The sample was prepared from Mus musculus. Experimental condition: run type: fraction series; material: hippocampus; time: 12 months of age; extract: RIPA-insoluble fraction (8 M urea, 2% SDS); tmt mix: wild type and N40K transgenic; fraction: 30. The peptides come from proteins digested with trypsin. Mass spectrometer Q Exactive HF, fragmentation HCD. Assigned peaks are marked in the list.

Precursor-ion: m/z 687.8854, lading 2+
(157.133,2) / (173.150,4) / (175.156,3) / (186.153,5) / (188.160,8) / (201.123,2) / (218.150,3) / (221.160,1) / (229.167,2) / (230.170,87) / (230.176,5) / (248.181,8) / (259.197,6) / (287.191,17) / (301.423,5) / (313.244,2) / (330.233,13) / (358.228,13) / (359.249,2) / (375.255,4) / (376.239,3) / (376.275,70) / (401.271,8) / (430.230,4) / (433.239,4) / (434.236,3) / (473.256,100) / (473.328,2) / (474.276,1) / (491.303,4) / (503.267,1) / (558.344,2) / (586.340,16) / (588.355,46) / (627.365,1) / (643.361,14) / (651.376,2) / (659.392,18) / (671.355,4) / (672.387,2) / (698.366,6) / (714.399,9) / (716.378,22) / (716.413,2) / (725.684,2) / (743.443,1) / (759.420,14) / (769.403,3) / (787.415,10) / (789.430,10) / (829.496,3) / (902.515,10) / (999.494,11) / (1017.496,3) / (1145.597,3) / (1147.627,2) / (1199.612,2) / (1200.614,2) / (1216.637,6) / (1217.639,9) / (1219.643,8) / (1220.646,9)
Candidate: no peptide assigned
Measured neutral mass: 1373.756 Da